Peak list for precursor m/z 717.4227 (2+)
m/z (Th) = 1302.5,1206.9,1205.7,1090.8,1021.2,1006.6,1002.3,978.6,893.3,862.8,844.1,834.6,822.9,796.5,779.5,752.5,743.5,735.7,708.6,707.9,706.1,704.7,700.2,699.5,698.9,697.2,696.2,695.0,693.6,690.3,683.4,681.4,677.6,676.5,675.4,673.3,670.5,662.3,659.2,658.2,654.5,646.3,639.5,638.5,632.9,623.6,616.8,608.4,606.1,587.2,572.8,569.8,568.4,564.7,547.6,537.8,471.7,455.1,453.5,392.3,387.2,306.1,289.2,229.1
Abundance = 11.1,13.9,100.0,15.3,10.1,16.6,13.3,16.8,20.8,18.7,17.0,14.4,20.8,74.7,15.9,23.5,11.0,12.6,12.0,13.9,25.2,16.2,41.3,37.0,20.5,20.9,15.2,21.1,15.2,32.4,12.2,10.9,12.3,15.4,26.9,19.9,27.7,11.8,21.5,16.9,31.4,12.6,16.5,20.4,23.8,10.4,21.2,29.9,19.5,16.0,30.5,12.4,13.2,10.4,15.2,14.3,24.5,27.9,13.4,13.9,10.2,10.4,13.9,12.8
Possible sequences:
1. ELLVNLNPIAQPL - 0.95
Mods: none | Share of listed intensity explained: 23% | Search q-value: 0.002 | Taxon: Mus musculus | Observed mass: 1432.831 Da | Residues the ladder does not order: E1-L6, A10-Q11, P12-L13
Annotated peaks: 229.1 = y2, 638.5 = y6, 708.6 = precursor-H2O^2+, 752.5 = y7, 779.5 = b7-NH3, 796.5 = b7, 893.3 = b8, 1006.6 = b9, 1205.7 = b11

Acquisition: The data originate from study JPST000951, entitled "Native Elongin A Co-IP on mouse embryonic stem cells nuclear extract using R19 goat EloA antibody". The biological material was derived from Mus musculus. The sample: strain: embryonic stem cells; material: nuclear extract; genotype: wild type; treatment: anti-Elongin A antibody pull-down; extract: co-immunoprecipitation, in-gel trypsin digest. The enzyme used for digestion was trypsin. Spectra were acquired by CID fragmentation; the instrument was LTQ Orbitrap Velos. The fragment scans are low resolution (about ±0.5 m/z).